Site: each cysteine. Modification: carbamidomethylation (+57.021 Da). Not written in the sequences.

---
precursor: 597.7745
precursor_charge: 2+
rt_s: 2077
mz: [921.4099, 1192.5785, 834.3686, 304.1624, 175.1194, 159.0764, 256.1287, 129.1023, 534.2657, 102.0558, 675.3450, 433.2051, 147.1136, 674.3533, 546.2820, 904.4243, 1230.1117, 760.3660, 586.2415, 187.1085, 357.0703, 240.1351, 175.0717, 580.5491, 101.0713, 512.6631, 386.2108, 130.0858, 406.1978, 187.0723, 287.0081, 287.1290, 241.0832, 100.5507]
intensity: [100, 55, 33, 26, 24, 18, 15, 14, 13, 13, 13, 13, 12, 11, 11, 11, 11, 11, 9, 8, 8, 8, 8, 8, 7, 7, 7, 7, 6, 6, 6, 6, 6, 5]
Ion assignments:
175.1194,y1
304.1624,y2
433.2051,y3
674.3533,y5
921.4099,y7
175.0717,b2
256.1287,b3-18
187.1085,int SV
101.0713,immonium Q
102.0558,immonium E
Leading candidate: SSVSCQIEER (0.99)
Elemental formula: C46H79N15O20S
Calculated mass: 1193.5347 Da
Error: -0.2 ppm
Matched intensity: 44%
Bond coverage: 6 of 9
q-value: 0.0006
Observed mass: 1193.534 Da
Order not fixed by the main ion series: S4-C5, Q6-I7

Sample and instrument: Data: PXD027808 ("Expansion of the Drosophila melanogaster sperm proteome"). The origin of the sample is Drosophila melanogaster. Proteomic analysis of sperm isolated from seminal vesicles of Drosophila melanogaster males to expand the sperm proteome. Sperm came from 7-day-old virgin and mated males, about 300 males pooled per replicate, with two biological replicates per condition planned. Experimental condition: strain: w1118; material: sperm from seminal vesicles; time: 7 days old; medium: cornmeal medium. Protease used: trypsin. Data acquired on Q Exactive.